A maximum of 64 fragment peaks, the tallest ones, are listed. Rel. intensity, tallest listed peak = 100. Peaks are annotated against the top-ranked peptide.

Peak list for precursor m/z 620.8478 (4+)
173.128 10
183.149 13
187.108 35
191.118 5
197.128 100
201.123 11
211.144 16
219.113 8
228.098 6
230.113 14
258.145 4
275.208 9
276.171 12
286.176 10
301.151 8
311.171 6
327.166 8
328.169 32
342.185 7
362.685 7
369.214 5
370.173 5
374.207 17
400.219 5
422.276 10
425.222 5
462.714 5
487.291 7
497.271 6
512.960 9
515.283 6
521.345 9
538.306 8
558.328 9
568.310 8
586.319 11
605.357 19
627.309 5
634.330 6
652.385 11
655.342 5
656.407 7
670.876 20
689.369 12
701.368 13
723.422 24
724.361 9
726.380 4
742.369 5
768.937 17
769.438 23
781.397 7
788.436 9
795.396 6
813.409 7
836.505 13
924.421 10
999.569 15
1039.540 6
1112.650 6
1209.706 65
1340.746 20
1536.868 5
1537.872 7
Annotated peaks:
275.208,y_2 +KK
422.276,y_3 +F
521.345,y_4 +V
652.385,y_5 +M
723.422,y_6 +A
836.505,y_7 +I
999.569,y_8 +Y
1112.650,y_9 +L
1209.706,y_10 +P
605.357,y_10++
1340.746,y_11 +M
670.876,y_11++
1536.868,y_13 +PV
768.937,y_13++
512.960,y_13+++
187.108,b_2 +SV
286.176,b_3 +V
515.283,b_5 +TQ
586.319,b_6 +A
369.214,b_4-H2O
497.271,b_5-H2O
568.310,b_6-H2O
655.342,b_7-H2O
742.369,b_8-H2O
813.409,b_9-H2O
487.291,a_5
558.328,a_6
173.128,int. VT-CO
183.149,int. IP-CO
197.128,int. PV
201.123,int. VT
211.144,int. IP
230.113,int. TQ
276.171,int. FK
301.151,int. TQA
328.169,int. PVM
342.185,int. MPL
374.207,int. PLY
400.219,int. VTQA
425.222,int. PVMP
538.306,int. PVMPL
689.369,int. PLYIAM
701.368,int. PVMPLY
769.438,y_13++ isotope
1537.872,y_13 isotope
Candidate peptides:
1) SVVTQASSAIPVMPLYIAMVFKK [very high]
Modified residues: none
Chemical formula: C115H190N26O30S2
Monoisotopic mass: 2479.3583 Da
Precursor mass error: +1.5 ppm
Share of listed intensity explained: 85%
Cleavages seen: 15 of 22
Source protein: Enoyl-[acyl-carrier-protein] reductase [NADH] (fabV, B6EHQ2)
Neutral mass: 2479.362 Da
Stretches of unproven order: S1-V2, T4-Q5, S7-I10, P11-V12

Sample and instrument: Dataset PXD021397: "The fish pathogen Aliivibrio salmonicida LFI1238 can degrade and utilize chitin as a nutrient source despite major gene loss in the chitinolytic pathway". The sample comes from Aliivibrio salmonicida LFI1238. The sample: strain: LFI1238; medium: minimal medium with 1% beta-chitin as sole carbon source; time: mid-exponential phase. Digestion was done with trypsin. Note that the data were acquired on Q Exactive with HCD fragmentation.